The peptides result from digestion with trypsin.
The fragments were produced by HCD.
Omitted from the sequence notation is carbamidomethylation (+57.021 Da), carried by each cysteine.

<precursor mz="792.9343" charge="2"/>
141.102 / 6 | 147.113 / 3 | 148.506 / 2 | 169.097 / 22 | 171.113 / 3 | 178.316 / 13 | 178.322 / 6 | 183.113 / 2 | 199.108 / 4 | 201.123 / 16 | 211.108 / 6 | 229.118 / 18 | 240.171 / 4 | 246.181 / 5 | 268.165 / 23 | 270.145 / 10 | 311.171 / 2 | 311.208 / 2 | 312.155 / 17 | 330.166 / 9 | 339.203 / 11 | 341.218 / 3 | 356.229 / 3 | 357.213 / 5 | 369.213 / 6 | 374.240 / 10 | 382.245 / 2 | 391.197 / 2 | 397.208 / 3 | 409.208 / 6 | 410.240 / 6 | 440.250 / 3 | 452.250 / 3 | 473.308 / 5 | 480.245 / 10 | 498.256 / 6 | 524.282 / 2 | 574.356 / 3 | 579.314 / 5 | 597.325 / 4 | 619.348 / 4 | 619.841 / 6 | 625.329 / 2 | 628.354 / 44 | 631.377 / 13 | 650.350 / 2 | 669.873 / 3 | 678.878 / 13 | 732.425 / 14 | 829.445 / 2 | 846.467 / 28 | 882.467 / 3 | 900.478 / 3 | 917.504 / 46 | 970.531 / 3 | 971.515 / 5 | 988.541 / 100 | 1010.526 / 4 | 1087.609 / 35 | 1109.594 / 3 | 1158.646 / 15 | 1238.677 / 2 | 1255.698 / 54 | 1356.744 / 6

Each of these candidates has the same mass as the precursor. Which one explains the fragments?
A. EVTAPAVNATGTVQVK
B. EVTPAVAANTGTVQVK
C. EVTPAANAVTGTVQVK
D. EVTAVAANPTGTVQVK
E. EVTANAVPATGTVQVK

B (EVTPAVAANTGTVQVK). For the b and y ions, the match counts are 16 for A, 20 for B, 16 for C, 13 for D and 13 for E.

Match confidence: 0.99
Assigned peaks:
- y1, 147.11
- y2, 246.18
- y3, 374.24
- y4, 473.31
- y5, 574.36
- y6, 631.38
- y7, 732.43
- y8, 846.47
- y9, 917.50
- y10, 988.54
- y11, 1087.61
- y12, 1158.65
- y13, 1255.70
- y13^2, 628.35
- y14, 1356.74
- y14^2, 678.88
- b2, 229.12
- b3, 330.17
- b5, 498.26
- b6, 597.33
- y3-18, 356.23
- y3-17, 357.21
- y8-17, 829.45
- y9-17, 900.48
- y10-18, 970.53
- y10-17, 971.52
- y13-17, 1238.68
- y13-18^2, 619.35
- y13-17^2, 619.84
- y14-18^2, 669.87
- b2-18, 211.11
- b3-18, 312.16
- b4-18, 409.21
- b5-18, 480.25
- b6-18, 579.31
- b7-18, 650.35
- a2, 201.12
- internal-PA-28, 141.10
- internal-PA, 169.10
- internal-AV, 171.11
- internal-TP, 199.11
- internal-PAV, 268.17
- internal-TPA, 270.15
- internal-PAVA, 339.20
- internal-VTPA, 369.21
- internal-PAVAA, 410.24
- internal-PAVAAN, 524.28